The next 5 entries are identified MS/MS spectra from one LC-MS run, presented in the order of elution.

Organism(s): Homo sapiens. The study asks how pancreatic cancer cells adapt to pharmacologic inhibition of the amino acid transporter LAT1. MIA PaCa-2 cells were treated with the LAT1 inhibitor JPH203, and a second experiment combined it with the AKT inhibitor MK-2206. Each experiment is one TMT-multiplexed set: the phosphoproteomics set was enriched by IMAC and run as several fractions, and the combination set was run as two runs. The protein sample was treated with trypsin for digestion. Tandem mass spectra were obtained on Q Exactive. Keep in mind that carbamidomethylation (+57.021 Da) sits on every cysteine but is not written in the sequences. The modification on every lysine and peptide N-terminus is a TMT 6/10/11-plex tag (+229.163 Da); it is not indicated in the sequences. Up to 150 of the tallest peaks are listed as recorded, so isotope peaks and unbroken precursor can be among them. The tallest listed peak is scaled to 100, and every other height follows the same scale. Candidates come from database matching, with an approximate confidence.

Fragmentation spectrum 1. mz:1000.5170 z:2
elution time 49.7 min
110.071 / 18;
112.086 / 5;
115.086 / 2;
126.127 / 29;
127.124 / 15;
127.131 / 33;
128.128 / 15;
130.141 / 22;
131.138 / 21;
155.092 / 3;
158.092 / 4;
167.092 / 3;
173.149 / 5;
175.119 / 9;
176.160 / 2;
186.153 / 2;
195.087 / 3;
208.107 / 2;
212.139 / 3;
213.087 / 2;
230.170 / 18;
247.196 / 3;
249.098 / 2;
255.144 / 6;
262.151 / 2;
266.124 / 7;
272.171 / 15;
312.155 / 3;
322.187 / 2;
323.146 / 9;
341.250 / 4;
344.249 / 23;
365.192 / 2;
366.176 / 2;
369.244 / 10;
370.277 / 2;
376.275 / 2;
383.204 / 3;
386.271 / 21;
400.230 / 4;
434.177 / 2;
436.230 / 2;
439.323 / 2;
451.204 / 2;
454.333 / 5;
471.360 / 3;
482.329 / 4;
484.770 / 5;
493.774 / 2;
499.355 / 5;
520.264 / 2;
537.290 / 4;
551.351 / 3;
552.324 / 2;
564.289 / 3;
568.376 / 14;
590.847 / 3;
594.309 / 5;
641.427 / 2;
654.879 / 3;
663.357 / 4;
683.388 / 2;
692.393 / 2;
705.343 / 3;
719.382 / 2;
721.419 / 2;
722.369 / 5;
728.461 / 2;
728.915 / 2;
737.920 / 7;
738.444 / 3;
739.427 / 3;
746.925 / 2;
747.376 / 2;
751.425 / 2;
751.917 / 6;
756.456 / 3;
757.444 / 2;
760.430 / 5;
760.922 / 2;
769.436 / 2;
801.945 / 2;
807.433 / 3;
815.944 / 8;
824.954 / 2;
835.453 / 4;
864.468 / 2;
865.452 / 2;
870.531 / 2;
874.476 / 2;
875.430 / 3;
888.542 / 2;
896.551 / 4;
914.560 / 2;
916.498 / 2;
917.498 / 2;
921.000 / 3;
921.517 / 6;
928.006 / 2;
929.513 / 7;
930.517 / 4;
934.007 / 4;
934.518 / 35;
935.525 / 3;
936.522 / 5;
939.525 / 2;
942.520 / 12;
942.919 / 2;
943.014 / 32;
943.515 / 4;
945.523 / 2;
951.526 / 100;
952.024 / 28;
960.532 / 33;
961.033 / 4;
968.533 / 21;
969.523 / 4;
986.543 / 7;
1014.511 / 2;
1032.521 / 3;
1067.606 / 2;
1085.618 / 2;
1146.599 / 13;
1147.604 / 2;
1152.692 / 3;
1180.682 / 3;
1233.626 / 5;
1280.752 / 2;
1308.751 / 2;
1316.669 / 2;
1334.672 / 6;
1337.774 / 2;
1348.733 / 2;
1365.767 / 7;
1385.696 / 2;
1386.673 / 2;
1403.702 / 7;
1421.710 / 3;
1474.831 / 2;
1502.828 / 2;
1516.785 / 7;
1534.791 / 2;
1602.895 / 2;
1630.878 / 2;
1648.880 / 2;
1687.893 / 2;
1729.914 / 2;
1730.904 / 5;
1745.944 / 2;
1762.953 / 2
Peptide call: RLS(ph)TSPDVIQGHQPR 85% or RLST(ph)SPDVIQGHQPR 10%
Localization is not certain.
Calculated monoisotopic mass: 1999.0203 Da | Intensity explained: 64% | Bonds covered: 13 of 14 | Measured neutral mass: 1999.019 Da
Peak identities (top candidate): 175.119 (y1), 272.171 (y2), 400.230 (y3), 537.290 (y4), 594.309 (y5), 722.369 (y6), 835.453 (y7), 934.518 (y8), 1146.599 (y10), 1233.626 (y11), 1334.672 (y12), 386.271 (b1), 499.355 (b2), 158.092 (y1-NH3), 255.144 (y2-NH3), 383.204 (y3-NH3), 520.264 (y4-NH3), 705.343 (y6-NH3), 1032.521 (y9-NH3), 1316.669 (y12-H2O), 1403.702 (y13-H3PO4), 1516.785 (y14-H3PO4), 482.329 (b2-NH3), 568.376 (b3-H3PO4), 756.456 (b5-H3PO4), 968.533 (b7-H3PO4), 484.770 (b7-H3PO4++), 1067.606 (b8-H3PO4), 1180.682 (b9-H3PO4), 590.847 (b9-H3PO4++), 1308.751 (b10-H3PO4), 654.879 (b10-H3PO4++), 1365.767 (b11-H3PO4), 683.388 (b11-H3PO4++), 1502.828 (b12-H3PO4), 751.917 (b12-H3PO4++), 1630.878 (b13-H3PO4), 815.944 (b13-H3PO4++), 864.468 (b14-H3PO4++), 471.360 (a2), 951.526 (precursor-H3PO4++), 167.092 (int. GH-CO), 195.087 (int. GH), 213.087 (int. PD), 266.124 (int. HQ), 312.155 (int. PDV), 323.146 (int. QGH), 436.230 (int. IQGH), 451.204 (int. QGHQ), 110.071 (imm. H), 112.086 (imm. R-NH3), 230.170 (whole tag), 126.127 (reporter), 127.124 (reporter), 127.131 (reporter), 128.128 (reporter), 130.141 (reporter), 131.138 (reporter), 935.525 (y8 iso1), 952.024 (precursor-H3PO4++ iso1), 1147.604 (y10 iso1)

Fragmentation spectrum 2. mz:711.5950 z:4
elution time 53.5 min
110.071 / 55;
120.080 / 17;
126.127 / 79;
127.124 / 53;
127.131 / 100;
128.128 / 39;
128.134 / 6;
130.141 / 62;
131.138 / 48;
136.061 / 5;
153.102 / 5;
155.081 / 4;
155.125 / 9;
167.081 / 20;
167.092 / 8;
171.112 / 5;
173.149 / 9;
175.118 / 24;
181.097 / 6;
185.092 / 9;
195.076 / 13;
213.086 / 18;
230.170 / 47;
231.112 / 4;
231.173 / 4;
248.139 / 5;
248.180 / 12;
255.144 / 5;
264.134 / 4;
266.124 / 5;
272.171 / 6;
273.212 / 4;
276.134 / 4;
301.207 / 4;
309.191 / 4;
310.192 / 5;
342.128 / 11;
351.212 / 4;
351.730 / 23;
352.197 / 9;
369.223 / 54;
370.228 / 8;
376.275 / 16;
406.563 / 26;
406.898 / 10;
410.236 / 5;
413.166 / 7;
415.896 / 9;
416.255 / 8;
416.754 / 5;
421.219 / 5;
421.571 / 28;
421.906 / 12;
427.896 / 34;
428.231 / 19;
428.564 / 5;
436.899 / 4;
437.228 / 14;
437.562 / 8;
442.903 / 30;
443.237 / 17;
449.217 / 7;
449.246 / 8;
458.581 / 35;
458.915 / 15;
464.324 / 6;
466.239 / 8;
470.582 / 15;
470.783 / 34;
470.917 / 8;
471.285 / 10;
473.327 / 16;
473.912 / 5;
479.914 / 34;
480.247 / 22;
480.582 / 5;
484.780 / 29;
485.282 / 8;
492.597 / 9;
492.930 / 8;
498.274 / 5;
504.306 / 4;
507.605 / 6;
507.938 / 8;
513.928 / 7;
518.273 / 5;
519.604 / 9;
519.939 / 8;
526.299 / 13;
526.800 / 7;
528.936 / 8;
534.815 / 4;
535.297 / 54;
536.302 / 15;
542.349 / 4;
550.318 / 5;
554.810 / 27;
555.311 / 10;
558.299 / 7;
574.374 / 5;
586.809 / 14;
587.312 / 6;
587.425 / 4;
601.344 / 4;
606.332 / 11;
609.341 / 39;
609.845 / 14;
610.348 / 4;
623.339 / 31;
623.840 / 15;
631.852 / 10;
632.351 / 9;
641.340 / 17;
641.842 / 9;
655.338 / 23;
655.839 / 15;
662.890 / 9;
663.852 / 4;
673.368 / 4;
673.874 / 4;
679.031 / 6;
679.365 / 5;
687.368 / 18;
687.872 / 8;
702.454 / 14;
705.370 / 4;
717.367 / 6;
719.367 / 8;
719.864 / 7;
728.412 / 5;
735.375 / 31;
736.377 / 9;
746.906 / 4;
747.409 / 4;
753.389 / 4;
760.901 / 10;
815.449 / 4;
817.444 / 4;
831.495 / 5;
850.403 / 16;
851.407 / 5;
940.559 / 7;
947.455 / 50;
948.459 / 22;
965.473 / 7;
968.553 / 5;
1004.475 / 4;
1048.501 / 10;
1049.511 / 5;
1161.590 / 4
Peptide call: KDEHM(ox)GHQFLTPDEAPS(ph)PPR 99%
Calculated monoisotopic mass: 2842.3515 Da | Intensity explained: 54% | Bonds covered: 12 of 19 | Measured neutral mass: 2842.351 Da
Peak identities: 175.118 (y1), 272.171 (y2), 369.223 (y3), 587.425 (b1), 702.454 (b2), 351.730 (b2++), 831.495 (b3), 416.255 (b3++), 968.553 (b4), 484.780 (b4++), 558.299 (b5++), 586.809 (b6++), 655.338 (b7++), 437.228 (b7+++), 719.367 (b8++), 479.914 (b8+++), 528.936 (b9+++), 255.144 (y2-NH3), 351.212 (y3-H2O), 352.197 (y3-NH3), 535.297 (y5-H3PO4), 606.332 (y6-H3PO4), 735.375 (y7-H3PO4), 850.403 (y8-H3PO4), 947.455 (y9-H3PO4), 1048.501 (y10-H3PO4), 1161.590 (y11-H3PO4), 940.559 (a4), 948.459 (precursor+++), 342.128 (int. PDE), 413.166 (int. PDEA), 110.071 (imm. H), 120.080 (imm. F), 230.170 (whole tag), 126.127 (reporter), 127.124 (reporter), 127.131 (reporter), 128.128 (reporter), 128.134 (reporter), 130.141 (reporter), 131.138 (reporter), 231.173 (whole tag iso1), 370.228 (y3 iso1), 416.754 (b3++ iso1), 437.562 (b7+++ iso1), 480.247 (b8+++ iso1), 480.582 (b8+++ iso2), 485.282 (b4++ iso1), 536.302 (y5-H3PO4 iso1), 587.312 (b6++ iso1), 655.839 (b7++ iso1), 719.864 (b8++ iso1), 736.377 (y7-H3PO4 iso1), 851.407 (y8-H3PO4 iso1), 1049.511 (y10-H3PO4 iso1)

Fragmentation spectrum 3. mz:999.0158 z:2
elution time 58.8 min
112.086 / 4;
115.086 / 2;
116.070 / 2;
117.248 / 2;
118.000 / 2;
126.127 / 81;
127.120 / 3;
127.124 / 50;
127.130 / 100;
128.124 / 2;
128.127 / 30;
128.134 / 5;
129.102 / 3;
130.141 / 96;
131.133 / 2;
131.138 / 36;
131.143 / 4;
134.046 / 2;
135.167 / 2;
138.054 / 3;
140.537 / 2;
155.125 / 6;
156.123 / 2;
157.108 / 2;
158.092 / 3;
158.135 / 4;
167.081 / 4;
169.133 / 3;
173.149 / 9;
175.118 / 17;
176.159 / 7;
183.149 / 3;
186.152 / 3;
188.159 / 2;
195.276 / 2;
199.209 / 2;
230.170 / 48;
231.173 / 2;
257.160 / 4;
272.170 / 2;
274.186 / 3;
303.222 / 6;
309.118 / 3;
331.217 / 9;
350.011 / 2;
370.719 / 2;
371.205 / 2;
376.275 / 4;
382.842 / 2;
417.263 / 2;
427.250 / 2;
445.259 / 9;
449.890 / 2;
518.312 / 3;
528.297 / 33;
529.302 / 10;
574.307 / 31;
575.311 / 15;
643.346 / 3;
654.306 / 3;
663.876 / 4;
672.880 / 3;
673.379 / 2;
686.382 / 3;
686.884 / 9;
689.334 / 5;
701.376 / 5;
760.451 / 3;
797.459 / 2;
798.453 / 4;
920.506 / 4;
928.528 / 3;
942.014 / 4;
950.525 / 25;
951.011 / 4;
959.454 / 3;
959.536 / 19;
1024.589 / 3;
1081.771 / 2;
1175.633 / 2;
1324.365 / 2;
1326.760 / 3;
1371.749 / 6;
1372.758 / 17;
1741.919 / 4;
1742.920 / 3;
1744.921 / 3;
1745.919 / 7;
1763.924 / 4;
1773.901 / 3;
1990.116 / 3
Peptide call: TNT(ph)PVKEDWNVR 99%
Calculated monoisotopic mass: 1996.0185 Da | Intensity explained: 73% | Bonds covered: 8 of 11 | Measured neutral mass: 1996.017 Da
Peak identities: 175.118 (y1), 274.186 (y2), 574.307 (y4), 689.334 (y5), 1175.633 (y7), 1371.749 (y9), 686.382 (y9++), 331.217 (b1), 445.259 (b2), 157.108 (y1-H2O), 158.092 (y1-NH3), 257.160 (y2-NH3), 371.205 (y3-NH3), 427.250 (b2-H2O), 528.297 (b3-H3PO4), 303.222 (a1), 417.263 (a2), 798.453 (int. PVKED), 112.086 (imm. R-NH3), 230.170 (whole tag), 126.127 (reporter), 127.120 (reporter), 127.124 (reporter), 127.130 (reporter), 128.124 (reporter), 128.127 (reporter), 128.134 (reporter), 130.141 (reporter), 131.133 (reporter), 131.138 (reporter), 131.143 (reporter), 231.173 (whole tag iso1), 529.302 (b3-H3PO4 iso1), 575.311 (y4 iso1)

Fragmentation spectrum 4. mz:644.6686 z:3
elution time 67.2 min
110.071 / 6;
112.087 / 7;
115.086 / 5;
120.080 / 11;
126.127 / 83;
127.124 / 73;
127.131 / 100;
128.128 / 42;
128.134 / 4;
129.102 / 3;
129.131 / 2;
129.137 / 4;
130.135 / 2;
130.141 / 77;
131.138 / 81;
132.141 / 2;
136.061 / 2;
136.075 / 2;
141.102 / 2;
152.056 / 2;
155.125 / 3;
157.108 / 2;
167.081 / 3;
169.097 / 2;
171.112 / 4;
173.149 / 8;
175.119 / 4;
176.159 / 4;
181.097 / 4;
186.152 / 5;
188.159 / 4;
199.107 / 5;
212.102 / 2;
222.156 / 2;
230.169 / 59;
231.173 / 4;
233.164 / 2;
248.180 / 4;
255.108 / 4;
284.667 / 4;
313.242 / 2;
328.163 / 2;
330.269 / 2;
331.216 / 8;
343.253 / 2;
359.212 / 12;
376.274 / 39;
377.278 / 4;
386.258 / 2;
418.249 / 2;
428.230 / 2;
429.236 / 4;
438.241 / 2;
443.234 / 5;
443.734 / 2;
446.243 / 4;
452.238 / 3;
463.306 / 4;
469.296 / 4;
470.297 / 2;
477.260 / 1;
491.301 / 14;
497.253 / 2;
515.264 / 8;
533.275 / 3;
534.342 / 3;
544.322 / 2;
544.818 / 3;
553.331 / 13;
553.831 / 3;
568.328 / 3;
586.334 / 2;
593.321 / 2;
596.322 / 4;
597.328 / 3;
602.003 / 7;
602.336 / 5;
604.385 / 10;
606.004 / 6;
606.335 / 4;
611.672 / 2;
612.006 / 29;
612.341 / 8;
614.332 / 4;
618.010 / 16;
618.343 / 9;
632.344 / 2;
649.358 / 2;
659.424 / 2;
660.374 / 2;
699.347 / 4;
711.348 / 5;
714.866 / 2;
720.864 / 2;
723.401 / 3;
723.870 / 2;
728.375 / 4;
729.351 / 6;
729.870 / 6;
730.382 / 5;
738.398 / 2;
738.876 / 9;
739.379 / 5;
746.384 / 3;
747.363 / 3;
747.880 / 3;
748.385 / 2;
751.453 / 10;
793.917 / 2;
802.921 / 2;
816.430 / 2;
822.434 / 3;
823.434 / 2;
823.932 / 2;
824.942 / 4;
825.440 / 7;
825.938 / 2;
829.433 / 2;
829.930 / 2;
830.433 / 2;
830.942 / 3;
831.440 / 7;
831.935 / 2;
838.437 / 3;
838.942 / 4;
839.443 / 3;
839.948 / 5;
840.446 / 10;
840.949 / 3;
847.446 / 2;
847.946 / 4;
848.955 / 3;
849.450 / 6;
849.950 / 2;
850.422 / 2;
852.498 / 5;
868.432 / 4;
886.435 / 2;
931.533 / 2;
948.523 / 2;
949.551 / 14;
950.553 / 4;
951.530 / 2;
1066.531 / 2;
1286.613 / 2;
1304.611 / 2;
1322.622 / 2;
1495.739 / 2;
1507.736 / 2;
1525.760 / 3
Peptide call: ESS(ph)VDRPTFLDK 95%
Calculated monoisotopic mass: 1930.9807 Da | Intensity explained: 68% | Bonds covered: 10 of 11 | Measured neutral mass: 1930.984 Da
Peak identities: 376.274 (y1), 491.301 (y2), 604.385 (y3), 751.453 (y4), 852.498 (y5), 949.551 (y6), 553.331 (y7++), 660.374 (y9++), 359.212 (b1), 446.243 (b2), 931.533 (y6-H2O), 544.322 (y7-H2O++), 544.818 (y7-NH3++), 738.398 (y11-H3PO4++), 428.230 (b2-H2O), 515.264 (b3-H3PO4), 614.332 (b4-H3PO4), 443.234 (b6-H3PO4++), 729.870 (b11-H3PO4++), 331.216 (a1), 418.249 (a2), 612.006 (precursor-H3PO4+++), 112.087 (imm. R-NH3), 120.080 (imm. F), 230.169 (whole tag), 126.127 (reporter), 127.124 (reporter), 127.131 (reporter), 128.128 (reporter), 128.134 (reporter), 129.131 (reporter), 129.137 (reporter), 130.135 (reporter), 130.141 (reporter), 131.138 (reporter), 132.141 (reporter iso1), 231.173 (whole tag iso1), 377.278 (y1 iso1), 443.734 (b6-H3PO4++ iso1), 553.831 (y7++ iso1), 612.341 (precursor-H3PO4+++ iso1), 950.553 (y6 iso1)

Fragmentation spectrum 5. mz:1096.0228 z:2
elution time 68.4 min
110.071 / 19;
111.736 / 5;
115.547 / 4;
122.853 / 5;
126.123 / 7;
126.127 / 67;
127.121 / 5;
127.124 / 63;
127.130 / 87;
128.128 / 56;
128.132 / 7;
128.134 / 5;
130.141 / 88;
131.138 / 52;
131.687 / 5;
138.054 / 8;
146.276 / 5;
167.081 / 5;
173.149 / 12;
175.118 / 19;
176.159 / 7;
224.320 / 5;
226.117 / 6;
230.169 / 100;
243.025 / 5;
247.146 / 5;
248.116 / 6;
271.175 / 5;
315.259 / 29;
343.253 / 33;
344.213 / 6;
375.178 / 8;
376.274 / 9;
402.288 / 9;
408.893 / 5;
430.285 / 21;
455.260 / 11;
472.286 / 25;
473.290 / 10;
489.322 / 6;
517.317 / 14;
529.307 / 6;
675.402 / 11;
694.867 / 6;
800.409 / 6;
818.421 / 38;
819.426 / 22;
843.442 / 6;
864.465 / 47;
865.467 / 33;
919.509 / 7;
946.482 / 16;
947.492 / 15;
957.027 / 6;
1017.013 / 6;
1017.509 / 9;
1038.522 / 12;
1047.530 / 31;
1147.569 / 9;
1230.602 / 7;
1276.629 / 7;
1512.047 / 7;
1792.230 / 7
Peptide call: LSSWDQAET(ph)PGHTPSLR 99%
Calculated monoisotopic mass: 2190.0310 Da | Intensity explained: 80% | Bonds covered: 9 of 16 | Measured neutral mass: 2190.031 Da
Peak identities: 175.118 (y1), 472.286 (y4), 864.465 (y8), 343.253 (b1), 430.285 (b2), 517.317 (b3), 818.421 (b5), 946.482 (b6), 1017.509 (b7), 271.175 (y2-NH3), 455.260 (y4-NH3), 800.409 (b5-H2O), 315.259 (a1), 402.288 (a2), 489.322 (a3), 110.071 (imm. H), 230.169 (whole tag), 126.123 (reporter), 126.127 (reporter), 127.121 (reporter), 127.124 (reporter), 127.130 (reporter), 128.128 (reporter), 128.132 (reporter), 128.134 (reporter), 130.141 (reporter), 131.138 (reporter), 473.290 (y4 iso1), 819.426 (b5 iso1), 865.467 (y8 iso1), 947.492 (b6 iso1)